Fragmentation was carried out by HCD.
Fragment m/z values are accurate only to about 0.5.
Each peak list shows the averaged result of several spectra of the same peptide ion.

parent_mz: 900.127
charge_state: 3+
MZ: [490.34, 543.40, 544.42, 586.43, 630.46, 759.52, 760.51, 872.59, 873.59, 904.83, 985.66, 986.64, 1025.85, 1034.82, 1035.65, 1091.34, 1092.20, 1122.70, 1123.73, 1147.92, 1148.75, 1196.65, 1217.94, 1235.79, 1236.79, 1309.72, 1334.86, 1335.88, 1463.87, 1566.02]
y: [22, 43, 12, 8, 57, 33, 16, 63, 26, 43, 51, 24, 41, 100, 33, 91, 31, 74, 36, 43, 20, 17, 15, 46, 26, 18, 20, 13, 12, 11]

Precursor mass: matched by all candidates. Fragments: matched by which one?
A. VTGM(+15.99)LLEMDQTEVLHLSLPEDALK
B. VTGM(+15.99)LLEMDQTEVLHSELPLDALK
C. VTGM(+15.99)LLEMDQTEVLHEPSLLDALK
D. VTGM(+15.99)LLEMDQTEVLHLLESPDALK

D, which is VTGM(+15.99)LLEMDQTEVLHLLESPDALK.

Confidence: 98%
Fragment annotation: 490.34 (a5), 543.40 (y5), 544.42 (y5 isotope), 630.46 (y6), 759.52 (y7), 872.59 (y8), 873.59 (y8 isotope), 904.83 (y16 2+), 985.66 (y9), 986.64 (y9 isotope), 1034.82 (y18 2+), 1091.34 (y19 2+), 1122.70 (y10), 1123.73 (y10 isotope), 1147.92 (y20 2+), 1235.79 (y11), 1236.79 (y11 isotope), 1334.86 (y12), 1335.88 (y12 isotope), 1463.87 (y13 or b13)